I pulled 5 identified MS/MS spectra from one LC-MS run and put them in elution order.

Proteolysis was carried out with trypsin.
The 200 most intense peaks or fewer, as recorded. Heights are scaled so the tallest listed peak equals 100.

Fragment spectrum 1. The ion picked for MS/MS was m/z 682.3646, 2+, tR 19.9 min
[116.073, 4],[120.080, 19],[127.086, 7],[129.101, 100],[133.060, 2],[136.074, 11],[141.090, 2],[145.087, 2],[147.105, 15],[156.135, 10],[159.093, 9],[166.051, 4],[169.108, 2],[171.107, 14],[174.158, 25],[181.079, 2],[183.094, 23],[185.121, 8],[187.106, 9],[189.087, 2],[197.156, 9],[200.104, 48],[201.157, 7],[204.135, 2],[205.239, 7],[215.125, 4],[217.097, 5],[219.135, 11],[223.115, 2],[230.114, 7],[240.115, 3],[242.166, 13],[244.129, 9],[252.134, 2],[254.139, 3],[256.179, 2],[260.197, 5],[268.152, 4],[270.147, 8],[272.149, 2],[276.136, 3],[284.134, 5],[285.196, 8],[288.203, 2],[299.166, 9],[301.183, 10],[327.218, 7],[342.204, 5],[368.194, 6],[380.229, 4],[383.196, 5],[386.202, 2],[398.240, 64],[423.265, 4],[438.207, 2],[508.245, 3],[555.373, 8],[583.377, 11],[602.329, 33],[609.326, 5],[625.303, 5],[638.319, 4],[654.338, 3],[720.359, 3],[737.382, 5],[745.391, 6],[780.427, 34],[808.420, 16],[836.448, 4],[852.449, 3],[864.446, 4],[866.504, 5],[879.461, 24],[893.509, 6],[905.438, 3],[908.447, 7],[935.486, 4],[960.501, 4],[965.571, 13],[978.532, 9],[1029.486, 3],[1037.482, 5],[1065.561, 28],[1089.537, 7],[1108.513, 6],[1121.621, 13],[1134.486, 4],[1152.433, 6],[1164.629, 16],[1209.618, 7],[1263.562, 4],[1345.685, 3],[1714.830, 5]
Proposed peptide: AQVSVAAQN(deam)AYLK, probability 95%
PTMs: deamidation on N9
Monoisotopic mass: 1362.7143 Da
Precursor mass error: +0.2 ppm
Matched intensity: 33%
Bond coverage: 9 of 12
Precursor neutral mass: 1362.715 Da
Residues the ladder does not order: A1-Q2, N9-A10, L12-K13
Fragment assignments: y1-H2O = 129.101 | imm. Y = 136.074 | b2 = 200.104 | y2 = 260.197 | b3 = 299.166 | b4-H2O = 368.194 | b4 = 386.202 | y3 = 423.265 | y5 = 609.326 | y6-NH3 = 720.359 | y6 = 737.382 | y7 = 808.420 | y8 = 879.461 | y9 = 978.532 | y10 = 1065.561 | y11 = 1164.629

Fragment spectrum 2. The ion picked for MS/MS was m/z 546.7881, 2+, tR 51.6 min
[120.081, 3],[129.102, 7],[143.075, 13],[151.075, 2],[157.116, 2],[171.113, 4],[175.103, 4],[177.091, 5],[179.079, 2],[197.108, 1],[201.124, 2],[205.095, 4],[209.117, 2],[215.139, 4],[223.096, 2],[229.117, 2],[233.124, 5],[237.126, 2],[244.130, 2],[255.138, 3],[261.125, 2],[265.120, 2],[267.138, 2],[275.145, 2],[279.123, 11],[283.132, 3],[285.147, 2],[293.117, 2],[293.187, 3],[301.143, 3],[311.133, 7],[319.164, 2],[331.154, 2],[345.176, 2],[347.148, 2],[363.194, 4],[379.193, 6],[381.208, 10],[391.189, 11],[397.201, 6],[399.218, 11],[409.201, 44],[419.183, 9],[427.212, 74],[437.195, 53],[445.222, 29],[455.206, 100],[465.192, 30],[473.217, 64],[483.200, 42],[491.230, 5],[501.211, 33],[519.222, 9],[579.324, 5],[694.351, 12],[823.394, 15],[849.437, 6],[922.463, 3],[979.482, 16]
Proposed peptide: LGVQ(deam)DLFGSR, probability 85%; or none of these, probability 15%
PTMs: deamidation on Q4
Monoisotopic mass: 1091.5611 Da
Precursor mass error: +0.5 ppm
Matched intensity: 8%
Bond coverage: 5 of 9
Precursor neutral mass: 1091.562 Da
Residues the ladder does not order: L6-R10
Fragment assignments: imm. F = 120.081 | b2 = 171.113 | y5 = 579.324 | y6 = 694.351 | y7 = 823.394 | y8 = 922.463 | y9 = 979.482

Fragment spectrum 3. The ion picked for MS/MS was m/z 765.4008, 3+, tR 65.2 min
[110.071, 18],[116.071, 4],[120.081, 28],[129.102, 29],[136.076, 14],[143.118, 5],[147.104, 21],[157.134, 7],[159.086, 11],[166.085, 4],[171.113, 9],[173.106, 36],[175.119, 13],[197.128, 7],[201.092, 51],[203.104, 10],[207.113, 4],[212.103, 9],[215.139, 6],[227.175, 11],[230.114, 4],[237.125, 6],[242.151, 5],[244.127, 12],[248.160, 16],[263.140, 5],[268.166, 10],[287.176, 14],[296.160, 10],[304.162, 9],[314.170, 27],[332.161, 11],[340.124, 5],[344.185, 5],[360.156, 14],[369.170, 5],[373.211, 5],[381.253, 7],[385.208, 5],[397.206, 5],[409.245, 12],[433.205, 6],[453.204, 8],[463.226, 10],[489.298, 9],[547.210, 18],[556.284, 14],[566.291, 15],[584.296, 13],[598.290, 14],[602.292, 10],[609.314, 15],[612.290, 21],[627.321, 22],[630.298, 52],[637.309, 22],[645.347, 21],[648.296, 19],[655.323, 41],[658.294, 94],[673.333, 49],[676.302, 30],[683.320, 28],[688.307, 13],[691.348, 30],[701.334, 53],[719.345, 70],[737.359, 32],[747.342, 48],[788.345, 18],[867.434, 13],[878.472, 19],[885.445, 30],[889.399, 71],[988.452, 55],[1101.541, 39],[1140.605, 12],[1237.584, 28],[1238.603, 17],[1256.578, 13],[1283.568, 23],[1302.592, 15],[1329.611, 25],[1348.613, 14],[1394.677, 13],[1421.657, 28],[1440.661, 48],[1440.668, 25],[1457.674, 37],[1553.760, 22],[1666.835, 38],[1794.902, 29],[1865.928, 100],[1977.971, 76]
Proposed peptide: EALLAQLLSDHIVTEPEEER via the M+2 peak, probability 99%
PTMs: none
Monoisotopic mass: 2291.1645 Da
Matched intensity: 26%
Bond coverage: 14 of 19
Precursor neutral mass: 2293.181 Da (M+2 peak)
Residues the ladder does not order: E1-L3, S9-D10, E15-E17
Fragment assignments: imm. H = 110.071 | y1 = 175.119 | b3-H2O = 296.160 | y2 = 304.162 | b3 = 314.170 | SDH internal = 340.124 | b4-H2O = 409.245 | y3 = 433.205 | y6 = 788.345 | y7 = 889.399 | y8 = 988.452 | y9 = 1101.541 | y10 = 1238.603 | y12 = 1440.661 | y13 = 1553.760 | y14 = 1666.835 | y15 = 1794.902 | y16 = 1865.928

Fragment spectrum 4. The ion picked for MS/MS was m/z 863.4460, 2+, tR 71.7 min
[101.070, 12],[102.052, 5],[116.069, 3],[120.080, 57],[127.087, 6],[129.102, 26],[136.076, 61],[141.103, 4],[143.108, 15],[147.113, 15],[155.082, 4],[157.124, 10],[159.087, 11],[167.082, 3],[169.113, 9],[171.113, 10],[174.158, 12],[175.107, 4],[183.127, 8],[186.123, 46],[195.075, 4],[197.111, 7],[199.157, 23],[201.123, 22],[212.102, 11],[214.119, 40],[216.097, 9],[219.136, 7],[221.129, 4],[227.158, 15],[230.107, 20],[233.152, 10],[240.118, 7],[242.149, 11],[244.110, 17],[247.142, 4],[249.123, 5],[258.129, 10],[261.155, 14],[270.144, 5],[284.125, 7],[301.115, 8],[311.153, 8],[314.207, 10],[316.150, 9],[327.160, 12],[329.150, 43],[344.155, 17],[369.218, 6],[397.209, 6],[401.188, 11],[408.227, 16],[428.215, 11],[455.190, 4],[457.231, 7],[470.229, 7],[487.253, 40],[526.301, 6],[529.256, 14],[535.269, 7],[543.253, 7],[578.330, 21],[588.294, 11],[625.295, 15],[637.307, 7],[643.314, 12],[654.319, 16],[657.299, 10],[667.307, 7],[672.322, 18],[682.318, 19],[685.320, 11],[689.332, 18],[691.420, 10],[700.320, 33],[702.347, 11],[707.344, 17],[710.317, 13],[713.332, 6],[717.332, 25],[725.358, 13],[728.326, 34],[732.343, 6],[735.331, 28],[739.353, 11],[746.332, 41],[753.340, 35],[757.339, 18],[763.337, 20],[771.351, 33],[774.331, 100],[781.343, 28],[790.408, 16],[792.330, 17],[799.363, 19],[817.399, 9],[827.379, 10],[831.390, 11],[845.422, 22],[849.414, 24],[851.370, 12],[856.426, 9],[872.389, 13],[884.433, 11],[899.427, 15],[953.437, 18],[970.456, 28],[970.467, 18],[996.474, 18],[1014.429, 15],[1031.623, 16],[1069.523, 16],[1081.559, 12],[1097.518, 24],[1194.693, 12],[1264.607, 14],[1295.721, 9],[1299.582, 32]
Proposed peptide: ADNETYLQVLGIFNK via the M+1 peak, probability 85%; or none of these, probability 15%
PTMs: none
Monoisotopic mass: 1723.8781 Da
Matched intensity: 15%
Bond coverage: 9 of 14
Precursor neutral mass: 1724.877 Da (M+1 peak)
Residues the ladder does not order: A1-N3, L7-V9, G11-I12
Fragment assignments: imm. Q = 101.070 | imm. F = 120.080 | y1-H2O = 129.102 | imm. Y = 136.076 | y1 = 147.113 | y2 = 261.155 | b3 = 301.115 | y3 = 408.227 | y5 = 578.330 | y6 = 691.420 | y9 = 1031.623 | y10 = 1194.693 | y11 = 1295.721

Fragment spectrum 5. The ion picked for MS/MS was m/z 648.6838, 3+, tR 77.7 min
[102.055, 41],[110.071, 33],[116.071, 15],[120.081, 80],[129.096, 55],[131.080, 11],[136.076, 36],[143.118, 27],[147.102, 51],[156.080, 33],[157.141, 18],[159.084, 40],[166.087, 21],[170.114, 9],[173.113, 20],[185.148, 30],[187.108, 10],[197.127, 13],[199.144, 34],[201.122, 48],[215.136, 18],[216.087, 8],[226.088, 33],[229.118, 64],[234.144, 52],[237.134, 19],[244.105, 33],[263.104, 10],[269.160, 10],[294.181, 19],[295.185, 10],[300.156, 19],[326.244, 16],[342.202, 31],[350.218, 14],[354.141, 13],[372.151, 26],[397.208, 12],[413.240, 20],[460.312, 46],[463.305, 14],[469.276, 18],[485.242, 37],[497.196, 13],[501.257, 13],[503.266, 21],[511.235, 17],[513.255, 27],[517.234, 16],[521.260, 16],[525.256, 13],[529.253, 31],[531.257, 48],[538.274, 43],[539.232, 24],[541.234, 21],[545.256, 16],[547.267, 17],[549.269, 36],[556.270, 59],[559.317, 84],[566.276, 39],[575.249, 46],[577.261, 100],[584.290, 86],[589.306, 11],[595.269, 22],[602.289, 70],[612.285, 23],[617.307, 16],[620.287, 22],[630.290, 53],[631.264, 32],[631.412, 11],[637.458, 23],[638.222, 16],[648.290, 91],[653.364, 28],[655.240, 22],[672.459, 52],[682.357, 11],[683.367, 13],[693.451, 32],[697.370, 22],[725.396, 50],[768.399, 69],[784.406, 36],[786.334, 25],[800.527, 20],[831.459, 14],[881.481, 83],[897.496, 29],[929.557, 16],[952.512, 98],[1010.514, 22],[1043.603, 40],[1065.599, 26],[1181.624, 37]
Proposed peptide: ENQWDLLNEQLVLLSK via the M+2 peak, probability 90%
PTMs: none
Monoisotopic mass: 1941.0207 Da
Matched intensity: 11%
Bond coverage: 8 of 15
Precursor neutral mass: 1943.030 Da (M+2 peak)
Residues the ladder does not order: E1-Q3, W4-L6, L11-V12, S15-K16
Fragment assignments: a1 = 102.055 | y2 = 234.144 | b3-H2O = 354.141 | b3 = 372.151 | y4 = 460.312 | b5-H2O = 655.240 | y6 = 672.459 | b6 = 786.334 | y7 = 800.527 | y8 = 929.557 | y9 = 1043.603